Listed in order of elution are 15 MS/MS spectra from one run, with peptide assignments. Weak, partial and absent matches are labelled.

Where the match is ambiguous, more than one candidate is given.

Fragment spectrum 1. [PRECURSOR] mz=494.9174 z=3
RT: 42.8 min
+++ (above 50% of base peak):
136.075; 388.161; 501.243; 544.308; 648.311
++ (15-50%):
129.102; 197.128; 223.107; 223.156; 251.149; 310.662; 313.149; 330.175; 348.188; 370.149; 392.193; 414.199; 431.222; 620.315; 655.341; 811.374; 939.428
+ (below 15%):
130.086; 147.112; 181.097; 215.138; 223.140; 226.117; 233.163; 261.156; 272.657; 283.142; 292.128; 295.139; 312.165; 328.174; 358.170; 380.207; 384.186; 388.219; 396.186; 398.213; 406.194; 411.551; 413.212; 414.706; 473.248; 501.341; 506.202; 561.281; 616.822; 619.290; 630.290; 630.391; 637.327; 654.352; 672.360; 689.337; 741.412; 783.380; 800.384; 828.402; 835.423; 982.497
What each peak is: 147.112 is y1 | 261.156 is y2 | 330.175 is y3 | 431.222 is y4 | 544.308 is y5 | 272.657 is y5++ | 672.360 is y6 | 835.423 is y7 | 982.497 is y8 | 616.822 is y10++ | 411.551 is y10+++ | 388.161 is b3 | 501.243 is b4 | 648.311 is b5 | 811.374 is b6 | 406.194 is b6++ | 939.428 is b7 | 129.102 is y1-H2O | 130.086 is y1-NH3 | 312.165 is y3-H2O | 313.149 is y3-NH3 | 413.212 is y4-H2O | 414.199 is y4-NH3 | 654.352 is y6-H2O | 655.341 is y6-NH3 | 328.174 is y6-NH3++ | 370.149 is b3-H2O | 223.107 is a2 | 473.248 is a4 | 620.315 is a5 | 783.380 is a6 | 197.128 is int(IT-H2O) | 215.138 is int(IT) | 223.156 is int(HI-CO) | 251.149 is int(HI) | 292.128 is int(YQ) | 561.281 is int(YHIF) | 136.075 is imm Y
Call: SYHIFYQITS[Dehydrated]NK (confidence 0.85)
PTMs: dehydration on S10
Elemental formula: C70H99N17O19
Calculated mass: 1481.7303 Da
Mass error: +0.0 ppm

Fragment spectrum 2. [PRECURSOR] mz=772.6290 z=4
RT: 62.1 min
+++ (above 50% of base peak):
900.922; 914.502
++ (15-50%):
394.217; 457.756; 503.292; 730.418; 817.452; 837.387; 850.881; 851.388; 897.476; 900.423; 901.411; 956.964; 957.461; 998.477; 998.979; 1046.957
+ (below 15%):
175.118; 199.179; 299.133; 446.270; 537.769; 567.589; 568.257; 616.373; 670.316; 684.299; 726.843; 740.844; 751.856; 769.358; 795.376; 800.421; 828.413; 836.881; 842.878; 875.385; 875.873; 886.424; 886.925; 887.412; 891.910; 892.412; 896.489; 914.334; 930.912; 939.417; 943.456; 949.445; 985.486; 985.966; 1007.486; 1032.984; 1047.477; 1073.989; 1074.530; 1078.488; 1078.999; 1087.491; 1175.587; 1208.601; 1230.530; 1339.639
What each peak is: 175.118 is y1 | 446.270 is y4 | 503.292 is y5 | 616.373 is y6 | 730.418 is y7 | 817.452 is y8 | 914.502 is y9 | 457.756 is y9++ | 1074.530 is y10 | 537.769 is y10++ | 1175.587 is y11 | 394.217 is b4 | 1230.530 is b10 | 684.299 is b11++ | 740.844 is b12++ | 769.358 is b13++ | 850.881 is b14++ | 567.589 is b14+++ | 900.423 is b15++ | 956.964 is b16++ | 1007.486 is b17++ | 1087.491 is b18++ | 800.421 is y8-NH3 | 896.489 is y9-H2O | 897.476 is y9-NH3 | 985.486 is y18-NH3++ | 891.910 is b15-NH3++ | 998.477 is b17-H2O++ | 998.979 is b17-NH3++ | 1078.488 is b18-H2O++ | 1078.999 is b18-NH3++ | 299.133 is int(PSN) | 851.388 is b14++ 13C | 892.412 is b15-NH3++ 13C | 900.922 is b15++ 13C | 957.461 is b16++ 13C
Call: KAGHP[Oxidation]FM[Oxidation]WNEHLGYVLTC[Carbamidomethyl]PSNLGTGLR (confidence 0.40) / KAGHPFM[Oxidation]W[Oxidation]NEHLGYVLTC[Carbamidomethyl]PSNLGTGLR (confidence 0.25)

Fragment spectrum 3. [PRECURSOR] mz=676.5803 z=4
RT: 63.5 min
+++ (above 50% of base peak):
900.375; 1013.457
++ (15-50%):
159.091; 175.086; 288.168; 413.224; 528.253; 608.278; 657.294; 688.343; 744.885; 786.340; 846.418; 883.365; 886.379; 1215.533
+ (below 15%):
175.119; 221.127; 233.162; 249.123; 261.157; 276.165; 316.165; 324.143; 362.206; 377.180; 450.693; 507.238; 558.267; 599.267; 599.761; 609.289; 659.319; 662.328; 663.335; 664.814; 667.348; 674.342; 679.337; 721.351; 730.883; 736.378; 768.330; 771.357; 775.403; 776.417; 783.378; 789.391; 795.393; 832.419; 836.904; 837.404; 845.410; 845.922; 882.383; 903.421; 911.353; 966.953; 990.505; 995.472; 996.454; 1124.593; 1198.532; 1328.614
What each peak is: 175.119 is y1 | 276.165 is y2 | 413.224 is y3 | 528.253 is y4 | 657.294 is y5 | 786.340 is y6 | 900.375 is y7 | 450.693 is y7++ | 1013.457 is y8 | 507.238 is y8++ | 1215.533 is y9 | 608.278 is y9++ | 1328.614 is y10 | 664.814 is y10++ | 721.351 is y11++ | 845.410 is y13++ | 771.357 is b6 | 886.379 is b7 | 558.267 is b9++ | 688.343 is b11++ | 744.885 is b12++ | 845.922 is b13++ | 768.330 is y6-H2O | 882.383 is y7-H2O | 883.365 is y7-NH3 | 995.472 is y8-H2O | 1198.532 is y9-NH3 | 599.267 is y9-H2O++ | 599.761 is y9-NH3++ | 377.180 is b6-H2O++ | 996.454 is b8-H2O | 679.337 is b11-H2O++ | 736.378 is b12-NH3++ | 836.904 is b13-H2O++ | 837.404 is b13-NH3++ | 221.127 is int(TF-CO) | 233.162 is int(FL-CO) | 249.123 is int(TF) | 261.157 is int(FL) | 288.168 is int(IW[Oxidation]-CO) | 316.165 is int(IW[Oxidation]) | 324.143 is int(WH) | 362.206 is int(TFL) | 159.091 is imm W | 846.418 is b13++ 13C
Call: GIWHNYDKTFLIW[Oxidation]INEEDHTR (confidence 0.90)
PTMs: oxidation on W13
Elemental formula: C124H175N33O36
Calculated mass: 2702.2877 Da
Mass error: +1.6 ppm

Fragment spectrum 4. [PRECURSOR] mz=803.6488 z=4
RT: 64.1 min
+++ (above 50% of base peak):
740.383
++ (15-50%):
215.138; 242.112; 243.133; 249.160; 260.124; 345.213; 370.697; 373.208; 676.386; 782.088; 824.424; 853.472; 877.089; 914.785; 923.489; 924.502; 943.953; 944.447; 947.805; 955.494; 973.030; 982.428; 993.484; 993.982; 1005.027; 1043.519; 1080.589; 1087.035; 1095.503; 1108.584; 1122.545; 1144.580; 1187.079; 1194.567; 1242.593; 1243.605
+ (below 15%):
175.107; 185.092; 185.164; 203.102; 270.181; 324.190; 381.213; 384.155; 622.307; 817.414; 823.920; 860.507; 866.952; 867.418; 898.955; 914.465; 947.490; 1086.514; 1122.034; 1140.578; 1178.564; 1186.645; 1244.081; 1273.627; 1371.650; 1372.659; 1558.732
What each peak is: 215.138 is y6+++ | 1243.605 is y11 | 622.307 is y11++ | 1372.659 is y12 | 1558.732 is y13 | 944.447 is y17++ | 993.982 is y18++ | 1043.519 is y19++ | 1087.035 is y20++ | 1122.545 is y21++ | 1187.079 is y22++ | 243.133 is b2 | 853.472 is y8-H2O | 1178.564 is y22-NH3++ | 324.190 is b3-H2O | 381.213 is b4-H2O | 270.181 is int(LVG)
Call: ELVGYYIEASVVGSGKWEPC[Carbamidomethyl]N[Deamidated]NNPVKGSR picked at isotope +1 (confidence 0.30) / ELVGYYIEASVVGSGKWEPC[Carbamidomethyl]NN[Deamidated]NPVKGSR picked at isotope +1 (confidence 0.30) / ELVGYYIEASVVGSGKWEPC[Carbamidomethyl]NNN[Deamidated]PVKGSR picked at isotope +1 (confidence 0.20) / ELVGYYIEASVVGSGKWEPC[Carbamidomethyl]NNNPVKGSR picked at isotope +2 (confidence 0.10)

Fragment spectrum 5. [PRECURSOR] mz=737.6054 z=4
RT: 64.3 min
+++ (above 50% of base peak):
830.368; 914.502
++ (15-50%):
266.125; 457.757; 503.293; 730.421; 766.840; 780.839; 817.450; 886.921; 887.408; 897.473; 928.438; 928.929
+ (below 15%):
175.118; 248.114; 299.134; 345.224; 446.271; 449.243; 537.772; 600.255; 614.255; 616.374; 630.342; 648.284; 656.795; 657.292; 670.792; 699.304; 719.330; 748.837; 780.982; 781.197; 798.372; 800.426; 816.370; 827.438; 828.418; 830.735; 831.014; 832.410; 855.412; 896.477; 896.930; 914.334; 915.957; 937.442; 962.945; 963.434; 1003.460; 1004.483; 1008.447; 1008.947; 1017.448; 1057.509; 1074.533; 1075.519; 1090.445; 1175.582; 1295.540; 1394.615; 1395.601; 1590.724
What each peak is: 175.118 is y1 | 345.224 is y3 | 446.271 is y4 | 503.293 is y5 | 616.374 is y6 | 730.421 is y7 | 817.450 is y8 | 914.502 is y9 | 457.757 is y9++ | 1074.533 is y10 | 537.772 is y10++ | 1175.582 is y11 | 266.125 is b3 | 657.292 is b6 | 1090.445 is b9 | 614.255 is b10++ | 670.792 is b11++ | 699.304 is b12++ | 780.839 is b13++ | 830.368 is b14++ | 886.921 is b15++ | 937.442 is b16++ | 1017.448 is b17++ | 887.408 is b24+++ | 800.426 is y8-NH3 | 897.473 is y9-NH3 | 449.243 is y9-NH3++ | 1057.509 is y10-NH3 | 248.114 is b3-H2O | 928.438 is b16-H2O++ | 928.929 is b16-NH3++ | 1008.447 is b17-H2O++ | 1008.947 is b17-NH3++ | 299.134 is int(PSN)
Call: AGHPFM[Oxidation]W[Trp->Kynurenin]NEHLGYVLTC[Carbamidomethyl]PSNLGTGLR (confidence 0.75) / AGHP[Oxidation]FMW[Trp->Kynurenin]NEHLGYVLTC[Carbamidomethyl]PSNLGTGLR (confidence 0.10)

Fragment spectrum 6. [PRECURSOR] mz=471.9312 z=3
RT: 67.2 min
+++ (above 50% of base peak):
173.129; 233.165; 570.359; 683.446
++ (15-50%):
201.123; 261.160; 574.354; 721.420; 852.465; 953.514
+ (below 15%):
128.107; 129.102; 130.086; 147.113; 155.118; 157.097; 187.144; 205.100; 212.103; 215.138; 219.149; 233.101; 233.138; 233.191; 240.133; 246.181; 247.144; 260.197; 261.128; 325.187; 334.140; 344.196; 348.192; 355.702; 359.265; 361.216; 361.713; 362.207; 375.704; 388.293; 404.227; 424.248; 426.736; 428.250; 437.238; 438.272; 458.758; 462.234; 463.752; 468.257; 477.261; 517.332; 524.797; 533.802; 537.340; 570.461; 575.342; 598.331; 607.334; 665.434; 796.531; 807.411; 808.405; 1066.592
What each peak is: 147.113 is y1 | 260.197 is y2 | 388.293 is y3 | 517.332 is y4 | 574.354 is y5 | 721.420 is y6 | 361.216 is y6++ | 852.465 is y7 | 426.736 is y7++ | 953.514 is y8 | 477.261 is y8++ | 1066.592 is y9 | 533.802 is y9++ | 607.334 is y10++ | 201.123 is b2 | 348.192 is b3 | 129.102 is y1-H2O | 130.086 is y1-NH3 | 468.257 is y8-H2O++ | 524.797 is y9-H2O++ | 598.331 is y10-H2O++ | 173.129 is a2 | 334.140 is int(FGE) | 344.196 is int(FLT-H2O) | 362.207 is int(FLT) | 428.250 is int(GEKL) | 462.234 is int(FGEK)
Call: TVFLTMFGEKLK (confidence 0.99)
PTMs: none
Elemental formula: C67H108N14O17S
Calculated mass: 1412.7738 Da
Mass error: -1.4 ppm

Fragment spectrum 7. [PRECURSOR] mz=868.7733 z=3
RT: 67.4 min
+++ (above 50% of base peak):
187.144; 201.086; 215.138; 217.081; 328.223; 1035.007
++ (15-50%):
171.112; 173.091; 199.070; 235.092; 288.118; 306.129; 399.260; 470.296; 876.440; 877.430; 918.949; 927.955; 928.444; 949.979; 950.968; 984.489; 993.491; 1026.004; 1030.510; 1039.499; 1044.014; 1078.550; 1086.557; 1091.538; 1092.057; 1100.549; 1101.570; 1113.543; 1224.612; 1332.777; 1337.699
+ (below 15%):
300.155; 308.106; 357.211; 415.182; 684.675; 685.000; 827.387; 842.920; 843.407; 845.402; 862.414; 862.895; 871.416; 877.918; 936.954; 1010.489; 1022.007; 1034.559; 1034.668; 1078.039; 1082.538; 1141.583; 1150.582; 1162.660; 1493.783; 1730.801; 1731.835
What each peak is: 235.092 is y2 | 306.129 is y3 | 215.138 is b2 | 328.223 is b3 | 399.260 is b4 | 470.296 is b5 | 1039.499 is b11 | 1224.612 is b13 | 1337.699 is b14 | 1493.783 is b16 | 876.440 is b18++ | 949.979 is b19++ | 993.491 is b20++ | 1044.014 is b21++ | 1100.549 is b22++ | 217.081 is y2-H2O | 288.118 is y3-H2O | 984.489 is b20-H2O++ | 1035.007 is b21-H2O++ | 1091.538 is b22-H2O++ | 1092.057 is b22-NH3++ | 1141.583 is b23-NH3++ | 187.144 is a2 | 171.112 is int(IG) | 173.091 is int(AE-CO) | 201.086 is int(AE) | 300.155 is int(VAE) | 415.182 is int(GVEE)
Call: TLLAAGD[Dehydrated]KDGDGKIGVEEFSTLVAES (confidence 0.30) / TLLAAGDKD[Dehydrated]GDGKIGVEEFSTLVAES (confidence 0.30) / TLLAAGDKDGD[Dehydrated]GKIGVEEFSTLVAES (confidence 0.30)

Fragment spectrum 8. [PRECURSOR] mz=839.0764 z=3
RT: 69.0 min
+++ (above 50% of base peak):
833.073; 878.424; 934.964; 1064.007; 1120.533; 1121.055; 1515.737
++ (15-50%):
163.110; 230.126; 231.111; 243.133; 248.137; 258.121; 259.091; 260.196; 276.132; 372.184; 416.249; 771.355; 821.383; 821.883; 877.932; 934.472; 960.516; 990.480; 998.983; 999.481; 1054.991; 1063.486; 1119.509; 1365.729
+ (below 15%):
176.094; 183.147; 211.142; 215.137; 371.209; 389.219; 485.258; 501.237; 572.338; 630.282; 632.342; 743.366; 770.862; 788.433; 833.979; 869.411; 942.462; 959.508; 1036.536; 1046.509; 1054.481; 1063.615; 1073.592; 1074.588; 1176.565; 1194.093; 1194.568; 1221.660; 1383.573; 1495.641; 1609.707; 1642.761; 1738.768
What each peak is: 260.196 is y2 | 1036.536 is y8 | 771.355 is y12++ | 1642.761 is y13 | 821.883 is y13++ | 878.424 is y14++ | 934.964 is y15++ | 1120.533 is y18++ | 1194.093 is y19++ | 276.132 is b2 | 389.219 is b3 | 999.481 is b16++ | 1064.007 is b17++ | 1738.768 is y14-NH3 | 869.411 is y14-H2O++ | 258.121 is b2-H2O | 371.209 is b3-H2O | 501.237 is b4-NH3 | 630.282 is b5-NH3 | 743.366 is b6-NH3 | 990.480 is b16-H2O++ | 1054.991 is b17-H2O++ | 1119.509 is b18-H2O++ | 1176.565 is b19-NH3++ | 248.137 is a2 | 833.073 is parent-H2O+++
Call: QFLEELLTTQ[Deamidated]C[Carbamidomethyl]DRFSQEEIK (confidence 0.60) / QFLEELLTTQC[Carbamidomethyl]DRFSQ[Deamidated]EEIK (confidence 0.25)

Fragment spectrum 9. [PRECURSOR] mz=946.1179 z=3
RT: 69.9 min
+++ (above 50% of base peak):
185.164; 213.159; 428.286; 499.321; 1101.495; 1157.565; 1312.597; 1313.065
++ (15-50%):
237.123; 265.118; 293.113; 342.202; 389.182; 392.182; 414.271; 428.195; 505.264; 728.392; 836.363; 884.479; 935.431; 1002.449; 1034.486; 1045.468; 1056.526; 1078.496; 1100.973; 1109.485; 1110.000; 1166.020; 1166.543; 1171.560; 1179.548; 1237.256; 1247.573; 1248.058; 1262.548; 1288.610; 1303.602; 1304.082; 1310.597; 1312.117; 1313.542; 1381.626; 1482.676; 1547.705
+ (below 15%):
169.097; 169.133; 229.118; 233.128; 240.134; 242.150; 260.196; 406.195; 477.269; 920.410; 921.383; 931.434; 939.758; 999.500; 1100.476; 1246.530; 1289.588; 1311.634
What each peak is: none
Call: no confident match

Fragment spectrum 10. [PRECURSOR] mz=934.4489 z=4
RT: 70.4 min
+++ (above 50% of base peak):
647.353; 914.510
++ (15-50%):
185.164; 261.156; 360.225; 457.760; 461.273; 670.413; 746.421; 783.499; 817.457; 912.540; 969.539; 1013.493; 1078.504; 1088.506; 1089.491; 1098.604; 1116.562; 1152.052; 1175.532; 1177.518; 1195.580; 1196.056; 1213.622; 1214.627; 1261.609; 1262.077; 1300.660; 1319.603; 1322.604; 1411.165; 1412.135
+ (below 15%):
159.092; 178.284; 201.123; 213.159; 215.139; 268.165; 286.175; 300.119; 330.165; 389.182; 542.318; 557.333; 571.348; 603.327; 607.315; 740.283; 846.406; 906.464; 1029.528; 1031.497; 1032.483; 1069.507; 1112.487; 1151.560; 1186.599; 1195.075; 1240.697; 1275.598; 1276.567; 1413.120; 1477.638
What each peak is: 261.156 is y3 | 360.225 is y4 | 461.273 is y5 | 647.353 is y6 | 746.421 is y7 | 817.457 is y8 | 914.510 is y9 | 457.760 is y9++ | 1029.528 is y10 | 1116.562 is y11 | 1213.622 is y12 | 607.315 is y12++ | 1300.660 is y13 | 1013.493 is y19++ | 571.348 is b5 | 286.175 is b5++ | 670.413 is b6 | 783.499 is b7 | 912.540 is b8 | 1098.604 is b10 | 1069.507 is y20-NH3++ | 1032.483 is b18-NH3++ | 185.164 is int(VL-CO) | 201.123 is int(TV) | 213.159 is int(VL) | 268.165 is int(PAV) | 300.119 is int(PSD) | 330.165 is int(TVE) | 159.092 is imm W | 1214.627 is y12 13C
Call: LKTVEVLEGESC[Carbamidomethyl]SFEC[Carbamidomethyl]VLSHESPSDPAVWTVGGK picked at isotope +1 (confidence 0.99)
PTMs: carbamidomethylation on C12 and carbamidomethylation on C16
Elemental formula: C162H253N41O56S2
Calculated mass: 3732.7651 Da

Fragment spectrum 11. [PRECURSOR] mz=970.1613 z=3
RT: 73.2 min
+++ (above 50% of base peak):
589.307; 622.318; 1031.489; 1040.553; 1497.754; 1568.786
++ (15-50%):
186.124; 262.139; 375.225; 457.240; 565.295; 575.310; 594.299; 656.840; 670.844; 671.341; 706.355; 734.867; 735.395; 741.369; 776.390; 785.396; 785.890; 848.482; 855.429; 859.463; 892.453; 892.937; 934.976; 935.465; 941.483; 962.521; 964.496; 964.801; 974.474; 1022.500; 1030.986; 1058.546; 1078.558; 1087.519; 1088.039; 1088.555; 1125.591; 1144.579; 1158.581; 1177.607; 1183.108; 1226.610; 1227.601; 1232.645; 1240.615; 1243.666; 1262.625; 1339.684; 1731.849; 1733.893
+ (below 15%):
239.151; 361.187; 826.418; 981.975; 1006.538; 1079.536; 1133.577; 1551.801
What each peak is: 262.139 is y2 | 375.225 is y3 | 565.295 is y4 | 622.318 is y5 | 735.395 is y6 | 848.482 is y7 | 962.521 is y8 | 1125.591 is y9 | 1240.615 is y10 | 1339.684 is y11 | 1497.754 is y13 | 1568.786 is y14 | 1731.849 is y15 | 934.976 is y16++ | 1226.610 is y21++ | 186.124 is b2 | 457.240 is b5 | 594.299 is b6 | 741.369 is b7 | 941.483 is b9 | 1040.553 is b10 | 1177.607 is b11 | 589.307 is b11++ | 670.844 is b12++ | 706.355 is b13++ | 734.867 is b14++ | 785.396 is b15++ | 892.453 is b17++ | 1030.986 is b19++ | 1087.519 is b20++ | 239.151 is b3-H2O | 776.390 is b15-H2O++ | 826.418 is b16-NH3++ | 964.496 is parent-NH3+++ | 361.187 is int(IGW[Trp->Kynurenin]) | 671.341 is b12++ 13C | 1031.489 is b19++ 13C
Call: GKAEAHFSLVHYAGTVDYNIIGW[Trp->Kynurenin]LDK (confidence 0.90)
PTMs: oxidation to kynurenine on W23
Elemental formula: C134H198N34O39
Calculated mass: 2907.4555 Da
Mass error: +2.2 ppm

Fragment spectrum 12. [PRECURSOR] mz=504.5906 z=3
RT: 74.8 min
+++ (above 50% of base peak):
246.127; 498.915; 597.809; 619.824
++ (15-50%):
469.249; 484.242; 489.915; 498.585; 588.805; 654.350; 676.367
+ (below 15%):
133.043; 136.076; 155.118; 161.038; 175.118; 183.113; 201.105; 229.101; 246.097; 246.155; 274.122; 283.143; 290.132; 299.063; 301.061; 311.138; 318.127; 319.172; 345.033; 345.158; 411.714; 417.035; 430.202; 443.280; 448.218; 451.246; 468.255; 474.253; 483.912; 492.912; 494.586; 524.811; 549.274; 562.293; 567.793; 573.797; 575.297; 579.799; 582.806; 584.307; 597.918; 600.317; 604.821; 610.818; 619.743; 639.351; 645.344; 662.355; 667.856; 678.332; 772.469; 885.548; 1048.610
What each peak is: none
Call: unidentified

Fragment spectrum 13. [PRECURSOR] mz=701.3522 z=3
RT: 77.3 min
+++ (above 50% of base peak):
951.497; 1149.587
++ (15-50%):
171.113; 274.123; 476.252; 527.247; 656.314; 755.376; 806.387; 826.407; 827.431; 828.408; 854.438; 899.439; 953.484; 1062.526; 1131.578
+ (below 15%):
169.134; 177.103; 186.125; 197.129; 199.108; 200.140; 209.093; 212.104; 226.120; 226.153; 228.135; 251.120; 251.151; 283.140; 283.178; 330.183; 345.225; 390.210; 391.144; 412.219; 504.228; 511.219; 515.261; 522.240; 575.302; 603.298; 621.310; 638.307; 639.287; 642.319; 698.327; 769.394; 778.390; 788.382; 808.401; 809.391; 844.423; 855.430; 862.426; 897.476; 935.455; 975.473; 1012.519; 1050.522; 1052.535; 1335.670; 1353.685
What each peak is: 656.314 is y4 | 755.376 is y5 | 854.438 is y6 | 951.497 is y7 | 476.252 is y7++ | 1052.535 is y8 | 1149.587 is y9 | 575.302 is y9++ | 1353.685 is y11 | 274.123 is b2 | 522.240 is b4 | 621.310 is b5 | 806.387 is b7 | 1050.522 is b9 | 511.219 is y3-NH3 | 639.287 is y4-NH3 | 1131.578 is y9-H2O | 1335.670 is y11-H2O | 504.228 is b4-H2O | 603.298 is b5-H2O | 788.382 is b7-H2O | 935.455 is b8-H2O | 778.390 is a7 | 169.134 is int(PV-CO) | 171.113 is int(PT-CO) | 197.129 is int(PV) | 199.108 is int(PT) | 200.140 is int(VQ-CO) | 228.135 is int(VQ)
Call: LC[Carbamidomethyl]FTVQGFPTPVVQW[Dioxidation]YK (confidence 0.90)
PTMs: carbamidomethylation on C2 and dioxidation on W15
Elemental formula: C100H144N22O26S
Calculated mass: 2101.0343 Da
Mass error: +0.2 ppm

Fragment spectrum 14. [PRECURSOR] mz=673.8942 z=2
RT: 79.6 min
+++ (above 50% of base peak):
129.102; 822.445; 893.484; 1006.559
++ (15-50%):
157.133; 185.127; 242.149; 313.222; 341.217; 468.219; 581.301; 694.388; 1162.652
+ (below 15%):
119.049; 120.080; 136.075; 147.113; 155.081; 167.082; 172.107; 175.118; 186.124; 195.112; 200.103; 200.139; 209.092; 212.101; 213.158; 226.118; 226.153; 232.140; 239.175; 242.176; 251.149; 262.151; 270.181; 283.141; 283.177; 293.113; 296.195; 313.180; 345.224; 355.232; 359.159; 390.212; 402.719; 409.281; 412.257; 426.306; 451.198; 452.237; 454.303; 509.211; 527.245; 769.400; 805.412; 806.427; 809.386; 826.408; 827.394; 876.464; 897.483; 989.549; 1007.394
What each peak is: 175.118 is y1 | 262.151 is y2 | 893.484 is y7 | 1006.559 is y8 | 1162.652 is y10 | 185.127 is b2 | 242.149 is b3 | 341.217 is b4 | 454.303 is b5 | 876.464 is y7-NH3 | 989.549 is y8-NH3 | 157.133 is a2 | 313.222 is a4 | 426.306 is a5 | 213.158 is int(VL) | 270.181 is int(LGV) | 355.232 is int(QLI)
Call: ALGVLSQLIW[Trp->Kynurenin]SR (confidence 0.85)
PTMs: oxidation to kynurenine on W10
Elemental formula: C61H103N17O17
Calculated mass: 1345.7718 Da
Mass error: +1.5 ppm

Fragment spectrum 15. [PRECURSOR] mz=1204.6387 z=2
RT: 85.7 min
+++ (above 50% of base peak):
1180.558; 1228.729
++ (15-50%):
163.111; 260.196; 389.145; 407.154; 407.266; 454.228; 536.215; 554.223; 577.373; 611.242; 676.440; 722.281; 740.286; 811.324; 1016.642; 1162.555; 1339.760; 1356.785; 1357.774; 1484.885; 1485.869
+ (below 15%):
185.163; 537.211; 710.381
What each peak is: 260.196 is y2 | 407.266 is y3 | 577.373 is y5 | 676.440 is y6 | 1016.642 is y10 | 1228.729 is y12 | 1356.785 is y13 | 1484.885 is y14 | 407.154 is b3 | 554.223 is b4 | 611.242 is b5 | 740.286 is b6 | 811.324 is b7 | 1180.558 is b10 | 1339.760 is y13-NH3 | 389.145 is b3-H2O | 536.215 is b4-H2O | 722.281 is b6-H2O | 1162.555 is b10-H2O | 454.228 is int(PDGIA)
Call: [Formyl]-YNTFGEALKQPDGIAVVGIFLK (confidence 0.90)
PTMs: formylation on the N-terminus
Elemental formula: C113H174N26O32
Calculated mass: 2407.2787 Da
Mass error: -6.6 ppm

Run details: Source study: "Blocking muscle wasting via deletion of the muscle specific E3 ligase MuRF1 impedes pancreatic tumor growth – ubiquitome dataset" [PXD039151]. Sample source (organism): Mus musculus. The study asks whether the muscle-specific E3 ubiquitin ligase MuRF1 is required for muscle wasting caused by pancreatic cancer. Wild-type and MuRF1 knockout mice received orthotopic KPC pancreatic tumor cells or saline (sham), and tibialis anterior muscles were collected over tumor progression. This dataset covers the ubiquitinome, measured on pooled muscle samples per group. Conditions of this sample: material: tibialis anterior muscle (pooled); extract: diGly (K-ε-GG) ubiquitin remnant peptide enrichment. Proteolysis was carried out with trypsin. Acquisition: HCD on Orbitrap Fusion Lumos.